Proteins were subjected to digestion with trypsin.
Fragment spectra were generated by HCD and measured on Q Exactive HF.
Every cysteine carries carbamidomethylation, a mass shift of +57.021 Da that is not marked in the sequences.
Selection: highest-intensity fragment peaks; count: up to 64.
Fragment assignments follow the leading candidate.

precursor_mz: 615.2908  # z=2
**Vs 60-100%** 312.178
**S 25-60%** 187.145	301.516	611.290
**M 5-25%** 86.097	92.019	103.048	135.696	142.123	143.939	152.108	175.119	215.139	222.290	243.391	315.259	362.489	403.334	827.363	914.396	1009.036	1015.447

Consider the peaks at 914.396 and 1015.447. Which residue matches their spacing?
Here the gap is 101.051, a match for threonine (T) with its residue mass of 101.048.

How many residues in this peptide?
The peptide has 11 residues.

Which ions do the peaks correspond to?
175.119: y1 +R
312.178: y2 +H
611.290: y5 +SPD
827.363: y7 +SE
914.396: y8 +S
1015.447: y9 +T
215.139: b2 +LT
187.145: a2
86.097: immonium L/I

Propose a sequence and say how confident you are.
LTTSSESPDHR (0.99)

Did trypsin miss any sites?
No missed sites.